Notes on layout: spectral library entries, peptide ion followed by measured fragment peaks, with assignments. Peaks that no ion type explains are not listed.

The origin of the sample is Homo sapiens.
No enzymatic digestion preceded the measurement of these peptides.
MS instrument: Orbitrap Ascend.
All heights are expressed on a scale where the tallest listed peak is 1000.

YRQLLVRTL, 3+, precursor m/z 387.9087
132.102 [20] <y1>
136.076 [152] <imm. Y>
224.619 [23] <b3^2>
233.150 [39] <y2>
256.177 [43] <int. VR>
258.156 [16] <int. RT>
281.160 [17] <b4^2>
303.146 [175] <b2-17>
320.172 [201] <b2>
369.262 [19] <int. LVR>
372.225 [45] <y3-17>
420.237 [66] <a3>
431.205 [41] <b3-17>
448.231 [494] <b3>
470.310 [28] <y4-18>
488.320 [1000] <y4>
533.320 [472] <a4>
544.289 [50] <b4-17>
561.315 [466] <b4>
601.404 [388] <y5>
646.405 [22] <a5>
674.400 [46] <b5>
998.648 [104] <y8>
Confidence: confident

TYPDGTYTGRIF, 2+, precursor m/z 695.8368
120.081 [59] <imm. F>
136.076 [205] <imm. Y>
166.087 [16] <y1>
185.092 [31] <int. PD-28>
213.087 [44] <int. PD>
237.123 [205] <a2>
265.119 [32] <b2>
270.109 [33] <int. PDG>
334.178 [25] <a3>
371.157 [43] <int. PDGT>
492.296 [31] <y4>
516.209 [20] <b5-18>
593.341 [76] <y5>
645.310 [17] <y11^2>
687.329 [17] <prec-17^2>
756.405 [97] <y6>
857.449 [48] <y7>
914.473 [229] <y8>
1029.499 [172] <y9>
1108.541 [183] <y10-18>
1126.554 [1000] <y10>
Confidence: confident